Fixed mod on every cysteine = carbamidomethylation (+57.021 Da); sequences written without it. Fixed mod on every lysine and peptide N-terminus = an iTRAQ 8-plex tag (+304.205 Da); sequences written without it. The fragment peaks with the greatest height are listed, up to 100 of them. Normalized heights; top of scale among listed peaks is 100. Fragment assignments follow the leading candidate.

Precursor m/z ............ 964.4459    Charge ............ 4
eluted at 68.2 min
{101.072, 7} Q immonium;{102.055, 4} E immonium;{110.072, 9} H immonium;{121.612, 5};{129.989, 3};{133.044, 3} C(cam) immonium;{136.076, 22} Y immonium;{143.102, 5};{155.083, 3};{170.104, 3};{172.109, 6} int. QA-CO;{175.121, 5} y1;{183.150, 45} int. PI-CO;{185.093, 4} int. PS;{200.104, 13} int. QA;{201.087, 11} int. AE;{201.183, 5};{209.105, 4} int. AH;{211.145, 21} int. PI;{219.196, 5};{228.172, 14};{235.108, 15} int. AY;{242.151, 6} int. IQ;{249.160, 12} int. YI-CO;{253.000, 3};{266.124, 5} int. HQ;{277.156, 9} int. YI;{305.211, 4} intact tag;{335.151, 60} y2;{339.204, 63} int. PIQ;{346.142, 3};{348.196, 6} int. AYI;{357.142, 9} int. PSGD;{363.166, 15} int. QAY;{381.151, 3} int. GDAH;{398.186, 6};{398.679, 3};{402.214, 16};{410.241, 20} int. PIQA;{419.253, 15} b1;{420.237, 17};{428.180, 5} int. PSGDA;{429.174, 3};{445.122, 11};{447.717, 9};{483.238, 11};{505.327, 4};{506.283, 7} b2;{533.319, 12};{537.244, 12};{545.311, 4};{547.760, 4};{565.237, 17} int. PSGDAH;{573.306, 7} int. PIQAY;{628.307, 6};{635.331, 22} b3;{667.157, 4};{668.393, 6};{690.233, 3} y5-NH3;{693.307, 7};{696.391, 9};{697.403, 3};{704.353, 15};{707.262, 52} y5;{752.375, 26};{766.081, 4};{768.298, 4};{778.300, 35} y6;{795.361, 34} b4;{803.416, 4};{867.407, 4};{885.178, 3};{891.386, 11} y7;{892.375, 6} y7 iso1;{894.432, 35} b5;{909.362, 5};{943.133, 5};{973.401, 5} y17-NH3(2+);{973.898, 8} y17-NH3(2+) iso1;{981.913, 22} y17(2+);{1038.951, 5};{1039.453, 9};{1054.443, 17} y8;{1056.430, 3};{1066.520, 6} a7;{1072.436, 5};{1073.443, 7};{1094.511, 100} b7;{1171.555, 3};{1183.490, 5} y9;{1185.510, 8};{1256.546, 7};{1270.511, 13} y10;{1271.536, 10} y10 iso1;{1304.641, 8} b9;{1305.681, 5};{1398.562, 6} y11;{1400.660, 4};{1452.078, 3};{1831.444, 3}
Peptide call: NSECVAEPIQAYIIPSGDAHQSEYIAPCDCR, probability 0.99
Formula: C156[13C]7H252N45[15N]O56S3
Monoisotopic mass: 3853.7653 Da
Backbone bonds with an ion: 17 of 30
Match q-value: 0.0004
Source protein: Xaa-Pro aminopeptidase 1 (Xpnpep1, O54975)
Stretches of unproven order: A6-E7, P8-I9, Q10-I14, P15-H20, P27-D29

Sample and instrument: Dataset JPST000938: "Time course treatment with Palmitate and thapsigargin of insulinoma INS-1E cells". Organism(s): Rattus rattus. Proteins were digested with trypsin. Tandem mass spectra were obtained on LTQ Orbitrap Velos by means of HCD fragmentation.